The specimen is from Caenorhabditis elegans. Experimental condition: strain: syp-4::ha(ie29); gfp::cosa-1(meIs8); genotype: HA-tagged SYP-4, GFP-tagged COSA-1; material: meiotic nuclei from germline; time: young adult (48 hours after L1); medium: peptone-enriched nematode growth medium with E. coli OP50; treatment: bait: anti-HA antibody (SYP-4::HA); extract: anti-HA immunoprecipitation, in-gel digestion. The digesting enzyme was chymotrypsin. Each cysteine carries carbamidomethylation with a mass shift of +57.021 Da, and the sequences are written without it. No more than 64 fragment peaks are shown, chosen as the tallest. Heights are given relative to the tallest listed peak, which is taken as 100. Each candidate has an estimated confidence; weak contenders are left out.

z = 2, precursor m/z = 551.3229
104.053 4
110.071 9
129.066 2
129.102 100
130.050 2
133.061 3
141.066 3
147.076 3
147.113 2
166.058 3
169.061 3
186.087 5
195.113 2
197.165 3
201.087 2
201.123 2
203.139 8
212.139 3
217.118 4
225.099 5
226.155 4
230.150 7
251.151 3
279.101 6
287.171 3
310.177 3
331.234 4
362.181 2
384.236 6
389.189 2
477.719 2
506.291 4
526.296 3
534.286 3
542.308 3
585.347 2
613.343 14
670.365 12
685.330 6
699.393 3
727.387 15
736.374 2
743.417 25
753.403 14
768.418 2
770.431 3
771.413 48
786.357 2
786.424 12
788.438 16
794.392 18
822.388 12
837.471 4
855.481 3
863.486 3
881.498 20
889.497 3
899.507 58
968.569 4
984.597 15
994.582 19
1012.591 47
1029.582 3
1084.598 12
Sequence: INRTQGTKIA (confidence 0.99)
Formula: C46H84N16O15 | Monoisotopic mass: 1100.6302 Da | Error: +0.9 ppm | Explained intensity: 50% | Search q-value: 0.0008 | From protein: Small ribosomal subunit protein eS1 (rps-3A, P48154) | Location: 47-56 | Taxon: Caenorhabditis elegans | Observed mass: 1100.631 Da | Termini: one end was not made by the enzyme | Order not shown by the fragments: I1-R3, T4-Q5
Identified fragments: 203.139 [y2], 331.234 [y3], 384.236 [b3], 613.343 [b5], 670.365 [b6], 771.413 [b7], 899.507 [b8], 1012.591 [b9], 753.403 [b7-H2O], 881.498 [b8-H2O], 994.582 [b9-H2O], 585.347 [a5], 743.417 [a7], 984.597 [a9], 186.087 [internal-QG], 212.139 [internal-TK-H2O], 230.150 [internal-TK], 287.171 [internal-GTK]